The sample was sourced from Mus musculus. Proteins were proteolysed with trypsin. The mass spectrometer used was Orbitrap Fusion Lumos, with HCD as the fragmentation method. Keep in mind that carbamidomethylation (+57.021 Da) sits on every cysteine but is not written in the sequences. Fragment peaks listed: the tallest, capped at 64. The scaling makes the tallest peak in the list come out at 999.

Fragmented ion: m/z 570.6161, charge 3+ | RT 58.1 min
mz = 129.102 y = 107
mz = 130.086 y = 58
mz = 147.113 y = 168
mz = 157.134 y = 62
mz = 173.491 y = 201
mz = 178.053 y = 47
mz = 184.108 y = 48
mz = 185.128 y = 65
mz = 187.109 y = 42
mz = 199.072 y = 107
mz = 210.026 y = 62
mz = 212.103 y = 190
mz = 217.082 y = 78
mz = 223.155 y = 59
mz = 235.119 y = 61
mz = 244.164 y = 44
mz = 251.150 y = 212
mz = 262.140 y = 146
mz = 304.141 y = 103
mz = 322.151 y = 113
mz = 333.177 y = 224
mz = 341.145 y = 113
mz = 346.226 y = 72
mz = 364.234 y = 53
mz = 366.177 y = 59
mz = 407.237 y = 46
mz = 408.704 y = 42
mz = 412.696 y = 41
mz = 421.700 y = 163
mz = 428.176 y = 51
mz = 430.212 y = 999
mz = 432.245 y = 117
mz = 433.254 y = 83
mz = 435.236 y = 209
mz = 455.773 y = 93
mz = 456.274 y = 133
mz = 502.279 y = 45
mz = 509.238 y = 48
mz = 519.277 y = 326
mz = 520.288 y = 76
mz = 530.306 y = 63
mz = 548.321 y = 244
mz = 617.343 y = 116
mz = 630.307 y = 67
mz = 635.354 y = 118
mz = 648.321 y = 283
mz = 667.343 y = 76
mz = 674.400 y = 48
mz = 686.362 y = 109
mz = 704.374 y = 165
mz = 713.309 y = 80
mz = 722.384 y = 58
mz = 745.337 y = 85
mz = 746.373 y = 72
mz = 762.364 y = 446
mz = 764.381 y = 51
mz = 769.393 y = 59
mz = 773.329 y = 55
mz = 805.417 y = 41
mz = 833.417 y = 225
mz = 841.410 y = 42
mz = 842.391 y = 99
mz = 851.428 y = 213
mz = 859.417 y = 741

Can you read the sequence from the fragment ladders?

Precursor at m/z 570.6161 and 3+, hence neutral mass 1708.826 Da.

y ions read from the C-terminal end; the starting point is water plus a proton (19.018):
y1 147.113: +128.095 = K
y2 262.140: +115.027 = D
y3 333.177: +71.037 = A
y4 432.245: +99.068 = V
y5 519.277: +87.032 = S
y6 648.321: +129.044 = E
y7 762.364: +114.043 = N
y8 859.417: +97.053 = P
End of the y ladder to MH+: 850.42 = a stretch that the mass alone does not identify

b series (read from the N-terminus; start 1.007, a proton):
b 322.151: +321.144 = a stretch that the mass alone does not identify
b 435.236: +113.085 = L/I
b 548.321: +113.085 = L/I
b 635.354: +87.033 = S
b 722.384: +87.030 = S
b 851.428: +129.044 = E

Together the steps give [321.144 Da]LLSSEPNESVADK, with each open stretch written as its mass. I and L are not distinguished.

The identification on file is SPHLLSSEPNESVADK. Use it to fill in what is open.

Gap 321.144 -> SPH (321.144)
The peptide's calculated mass is 1708.827 Da.

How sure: 0.99
Peak identities:
129.102: y1-H2O
130.086: y1-NH3
147.113: y1
184.108: internal PN-CO
187.109: internal SV
199.072: internal SE-H2O
212.103: internal PN
217.082: internal SE
223.155: internal HL-CO
235.119: internal PH
251.150: internal HL
262.140: y2
304.141: b3-H2O
322.151: b3
333.177: y3
341.145: internal EPN
364.234: internal HLL
407.237: a4
421.700: y8-NH3++
428.176: internal SEPN
430.212: y8++
432.245: y4
435.236: b4
519.277: y5
530.306: b5-H2O
548.321: b5
617.343: b6-H2O
630.307: y6-H2O
635.354: b6
648.321: y6
704.374: b7-H2O
722.384: b7
745.337: y7-NH3
762.364: y7
833.417: b8-H2O
841.410: y8-H2O
842.391: y8-NH3
851.428: b8
859.417: y8